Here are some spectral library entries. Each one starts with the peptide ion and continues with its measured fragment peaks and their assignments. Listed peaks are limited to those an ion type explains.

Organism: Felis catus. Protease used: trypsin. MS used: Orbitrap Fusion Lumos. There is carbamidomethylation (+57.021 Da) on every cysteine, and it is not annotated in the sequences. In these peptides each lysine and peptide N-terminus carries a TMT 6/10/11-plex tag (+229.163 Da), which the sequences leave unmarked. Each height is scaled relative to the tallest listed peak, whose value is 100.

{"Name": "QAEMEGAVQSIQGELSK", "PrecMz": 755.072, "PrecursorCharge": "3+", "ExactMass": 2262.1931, "peaks": [[101.070,6,"imm Q"],[102.054,3,"imm E"],[173.128,5,"int(SI-CO)"],[186.087,3,"int(QG)"],[198.086,12,"int(QS-H2O)"],[201.122,4,"int(SI)"],[216.097,6,"int(QS)"],[228.133,4,"int(VQ)"],[230.169,16,"cleaved tag"],[242.149,3,"int(IQ)"],[297.154,8,"int(VQS-H2O)"],[311.170,5,"int(QSI-H2O)"],[315.129,3,"int(QGE)"],[315.165,3,"int(VQS)"],[329.181,3,"int(QSI)"],[358.227,7,"b_1+"],[376.275,27,"y_1+"],[429.263,5,"b_2+"],[436.755,6,"y_6-H2O++"],[463.306,49,"y_2+"],[558.306,21,"b_3+"],[576.390,26,"y_3+"],[671.340,2,"b_4-H2O+"],[689.347,17,"b_4+"],[705.432,11,"y_4+"],[744.443,4,"y_5-H2O+"],[762.453,61,"y_5+"],[790.395,4,"a_5+"],[818.388,17,"b_5+"],[872.500,6,"y_6-H2O+"],[873.485,16,"y_6-NH3+"],[875.410,41,"b_6+"],[890.511,40,"y_6+"],[918.451,12,"a_7+"],[928.436,3,"b_7-H2O+"],[946.446,100,"b_7+"],[1003.598,6,"y_7+"],[1017.522,3,"a_8+"],[1045.515,48,"b_8+"],[1090.626,10,"y_8+"],[1173.573,13,"b_9+"],[1218.679,4,"y_9+"],[1242.592,17,"b_10-H2O+"],[1260.605,8,"b_10+"],[1355.679,3,"b_11-H2O+"]]}
Match probability: 99%

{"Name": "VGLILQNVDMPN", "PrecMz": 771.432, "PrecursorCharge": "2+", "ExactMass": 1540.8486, "peaks": [[101.071,3,"imm Q"],[104.053,3,"imm M"],[133.060,9,"y_1+"],[186.124,3,"int(NV-CO)"],[212.102,2,"y_2-H2O+"],[213.086,19,"y_2-NH3+"],[214.118,4,"int(NV)"],[230.113,100,"y_2+"],[230.169,13,"cleaved tag"],[242.149,6,"int(LQ)"],[243.107,4,"int(QN)"],[301.243,3,"a_1+"],[329.144,4,"int(NVD)"],[329.238,8,"b_1+"],[361.153,4,"y_3+"],[386.259,10,"b_2+"],[457.205,3,"int(QNVD)"],[471.347,6,"a_3+"],[499.342,33,"b_3+"],[584.432,7,"a_4+"],[612.426,63,"b_4+"],[725.509,38,"b_5+"],[825.569,3,"a_6+"],[853.566,27,"b_6+"],[939.612,2,"a_7+"],[967.609,24,"b_7+"],[1066.674,8,"b_8+"],[1164.675,5,"b_9-NH3+"],[1181.702,61,"b_9+"],[1312.741,6,"b_10+"]]}
Match probability: 99%

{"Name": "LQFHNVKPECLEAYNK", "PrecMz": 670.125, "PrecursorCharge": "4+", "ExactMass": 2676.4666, "peaks": [[110.071,38,"imm H"],[120.080,16,"imm F"],[136.075,35,"imm Y"],[227.102,22,"int(PE)"],[230.169,82,"cleaved tag"],[343.253,11,"b_1+"],[376.275,71,"y_1+"],[378.223,30,"b_4++"],[387.132,18,"int(PEC)"],[435.244,73,"b_5++"],[442.607,48,"b_7+++"],[471.312,32,"b_2+"],[473.290,18,"y_2-NH3+"],[484.778,14,"b_6++"],[490.318,95,"y_2+"],[517.972,20,"b_9+++"],[571.316,44,"b_10+++"],[571.374,14,"int(NVK)"],[609.010,19,"b_11+++"],[618.380,54,"b_3+"],[652.024,41,"b_12+++"],[653.380,77,"y_3+"],[663.407,100,"b_7++"],[724.418,60,"y_4+"],[755.437,12,"b_4+"],[835.450,12,"y_5-H2O+"],[853.460,36,"y_5+"],[855.467,22,"y_10++"],[869.479,9,"b_5+"],[905.001,13,"y_11++"],[913.014,11,"b_11++"],[962.021,22,"y_12++"],[966.540,11,"y_6+"],[977.532,36,"b_12++"],[1013.048,9,"b_13++"],[1352.664,10,"y_9+"]]}
Match probability: 99%

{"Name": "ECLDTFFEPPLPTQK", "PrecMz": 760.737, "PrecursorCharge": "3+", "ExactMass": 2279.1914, "peaks": [[102.054,4,"imm E"],[120.080,54,"imm F"],[167.118,5,"int(PP-CO)"],[183.149,10,"int(PL-CO)"],[195.112,10,"int(PP)"],[211.143,6,"int(PL)"],[230.169,22,"cleaved tag"],[308.196,18,"int(PPL)"],[351.720,35,"y_4++"],[359.212,10,"b_1+"],[376.275,32,"y_1+"],[504.333,20,"y_2+"],[505.315,93,"y_7++"],[519.241,8,"b_2+"],[605.381,19,"y_3+"],[632.326,12,"b_3+"],[702.433,100,"y_4+"],[747.352,51,"b_4+"],[815.519,10,"y_5+"],[830.391,13,"b_5-H2O+"],[848.400,45,"b_5+"],[912.569,28,"y_6+"],[967.472,9,"a_6+"],[977.455,7,"b_6-H2O+"],[995.467,49,"b_6+"],[1009.620,31,"y_7+"],[1114.535,10,"a_7+"],[1142.534,29,"b_7+"],[1243.585,7,"a_8+"],[1271.578,47,"b_8+"]]}
Match probability: 99%

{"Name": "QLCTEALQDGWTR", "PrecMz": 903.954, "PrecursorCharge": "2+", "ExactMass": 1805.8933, "peaks": [[158.092,5,"y_1-NH3+"],[159.091,14,"imm W"],[175.118,19,"y_1+"],[230.169,57,"cleaved tag"],[259.139,17,"y_2-NH3+"],[330.233,19,"a_1+"],[358.227,50,"b_1+"],[471.311,19,"b_2+"],[519.265,100,"y_4+"],[631.338,10,"b_3+"],[732.393,6,"b_4+"],[861.429,16,"b_5+"],[895.444,17,"p-NH3++"],[895.939,25,"p-NH3++ M+1"],[932.467,17,"b_6+"],[946.466,10,"y_8+"],[1045.547,11,"b_7+"],[1046.553,14,"b_7+ M+1"],[1288.624,13,"b_9+"]]}
Match probability: 99%

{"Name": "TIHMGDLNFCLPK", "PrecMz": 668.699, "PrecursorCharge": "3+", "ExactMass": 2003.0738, "peaks": [[104.052,4,"imm M"],[110.071,6,"imm H"],[120.080,5,"imm F"],[133.042,3,"imm C(cam)"],[228.133,2,"int(LN)"],[230.169,13,"cleaved tag"],[237.167,7,"y_2++"],[262.118,2,"int(NF)"],[291.183,17,"b_3++"],[304.095,4,"int(MGD)"],[308.105,2,"int(FC)"],[331.217,5,"b_1+"],[356.703,5,"b_4++"],[376.274,19,"y_1+"],[385.214,8,"b_5++"],[416.305,2,"a_2+"],[422.148,2,"int(NFC)"],[442.727,75,"b_6++"],[444.300,16,"b_2+"],[473.326,100,"y_2+"],[499.269,12,"b_7++"],[547.285,3,"b_8-H2O++"],[547.778,4,"b_8-NH3++"],[553.363,5,"a_3+"],[556.290,46,"b_8++"],[568.399,2,"y_3-H2O+"],[581.358,25,"b_3+"],[586.409,14,"y_3+"],[620.819,2,"b_9-H2O++"],[629.823,16,"b_9++"],[638.336,3,"y_9-NH3++"],[684.408,1,"a_4+"],[701.323,2,"b_10-NH3++"],[709.838,2,"b_10++"],[712.398,6,"b_4+"],[746.439,15,"y_4+"],[769.420,3,"b_5+"],[884.444,12,"b_6+"],[893.507,9,"y_5+"],[997.526,3,"b_7+"],[1007.547,4,"y_6+"],[1111.570,6,"b_8+"]]}
Match probability: 99%